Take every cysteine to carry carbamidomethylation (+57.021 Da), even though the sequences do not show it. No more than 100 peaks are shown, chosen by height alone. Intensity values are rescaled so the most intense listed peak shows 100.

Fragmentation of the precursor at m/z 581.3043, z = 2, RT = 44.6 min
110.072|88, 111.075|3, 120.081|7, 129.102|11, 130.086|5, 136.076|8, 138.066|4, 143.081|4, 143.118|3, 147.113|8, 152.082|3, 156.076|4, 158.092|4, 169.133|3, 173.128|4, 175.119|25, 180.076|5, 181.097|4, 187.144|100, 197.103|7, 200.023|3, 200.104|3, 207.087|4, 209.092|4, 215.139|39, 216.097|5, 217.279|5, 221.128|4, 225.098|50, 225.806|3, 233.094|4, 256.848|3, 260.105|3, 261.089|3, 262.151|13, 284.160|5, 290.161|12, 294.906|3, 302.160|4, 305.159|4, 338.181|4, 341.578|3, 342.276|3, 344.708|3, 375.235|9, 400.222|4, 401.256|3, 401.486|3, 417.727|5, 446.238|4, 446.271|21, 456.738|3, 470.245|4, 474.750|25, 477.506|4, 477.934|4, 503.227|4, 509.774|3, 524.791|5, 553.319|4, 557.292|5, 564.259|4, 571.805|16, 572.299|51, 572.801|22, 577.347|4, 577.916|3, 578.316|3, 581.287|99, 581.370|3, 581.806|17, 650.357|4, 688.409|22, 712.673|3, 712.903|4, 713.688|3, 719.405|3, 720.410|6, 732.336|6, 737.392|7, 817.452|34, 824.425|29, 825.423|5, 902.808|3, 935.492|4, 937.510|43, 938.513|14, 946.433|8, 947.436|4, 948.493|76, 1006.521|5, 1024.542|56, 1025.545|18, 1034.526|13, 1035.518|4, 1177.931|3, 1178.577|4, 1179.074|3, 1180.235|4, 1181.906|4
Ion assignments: 110.072 -> immonium H; 111.075 -> immonium H+i; 120.081 -> immonium F; 158.092 -> y(1)-NH3; 175.119 -> y(1); 197.103 -> a(2); 207.087 -> b(2)-H2O; 225.098 -> b(2); 338.181 -> b(3); 572.299 -> prec-H2O^2; 572.801 -> prec-H2O^2+i; 650.357 -> y(5); 737.392 -> y(6); 824.425 -> y(7); 825.423 -> y(7)+i; 937.510 -> y(8); 938.513 -> y(8)+i; 1024.542 -> y(9); 1025.545 -> y(9)+i
ID: HSLSSFSLQR
ID confidence: 0.99
Modified residues: none
Chemical formula: C50H80N16O16
Precursor mass error: +0.2 ppm
Explained intensity: 37%
Backbone bonds with an ion: 6 of 9
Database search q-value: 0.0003
Neutral mass: 1160.594 Da

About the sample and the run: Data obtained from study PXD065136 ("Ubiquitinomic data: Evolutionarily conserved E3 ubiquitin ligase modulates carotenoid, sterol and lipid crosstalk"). The sample originates from Phaffia rhodozyma. Experimental condition: strain: CBS 6938; material: cells; time: 12 h culture; extract: K-ε-GG ubiquitin remnant peptide enrichment. Proteins were digested with trypsin. The instrument in this experiment was Q Exactive HF-X; ions were fragmented by HCD.